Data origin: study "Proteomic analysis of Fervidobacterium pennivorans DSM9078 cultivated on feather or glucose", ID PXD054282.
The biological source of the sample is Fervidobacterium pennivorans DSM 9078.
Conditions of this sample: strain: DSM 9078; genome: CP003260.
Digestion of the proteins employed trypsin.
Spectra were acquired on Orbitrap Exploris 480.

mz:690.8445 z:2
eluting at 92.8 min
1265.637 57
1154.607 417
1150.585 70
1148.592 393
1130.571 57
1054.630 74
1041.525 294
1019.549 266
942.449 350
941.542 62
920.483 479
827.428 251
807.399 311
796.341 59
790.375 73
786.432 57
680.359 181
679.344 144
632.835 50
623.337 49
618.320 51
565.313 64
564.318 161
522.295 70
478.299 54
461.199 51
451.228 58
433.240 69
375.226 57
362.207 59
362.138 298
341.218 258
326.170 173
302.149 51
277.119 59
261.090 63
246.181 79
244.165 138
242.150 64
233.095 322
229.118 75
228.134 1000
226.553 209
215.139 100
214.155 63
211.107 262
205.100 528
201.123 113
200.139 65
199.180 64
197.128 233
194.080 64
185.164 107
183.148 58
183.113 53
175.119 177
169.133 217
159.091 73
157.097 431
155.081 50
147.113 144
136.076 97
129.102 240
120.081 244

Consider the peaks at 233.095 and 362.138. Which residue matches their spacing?
The separation is 129.043, consistent with glutamate (E) at residue mass 129.043.

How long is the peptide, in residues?
The peptide has 11 residues.

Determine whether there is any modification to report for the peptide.
No.

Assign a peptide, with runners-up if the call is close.
TMEVLQDLFER
Probability correct: 99%

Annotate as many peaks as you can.
| m/z | ion |
|---|---|
| 175.119 | y1 |
| 451.228 | y3 |
| 564.318 | y4 |
| 679.344 | y5 |
| 807.399 | y6 |
| 920.483 | y7 |
| 1019.549 | y8 |
| 1148.592 | y9 |
| 233.095 | b2 |
| 362.138 | b3 |
| 790.375 | y6-NH3 |
| 205.100 | a2 |
| 120.081 | F immonium |
Likely interfering peptide: VQLVDFGTFEVK (2+), giving y1 147.113, b2 228.134, y2 246.181, b3 341.218, y3 375.226, y4 522.295, y5 623.337, y6 680.359, y7 827.428, y9 1041.525, y10 1154.607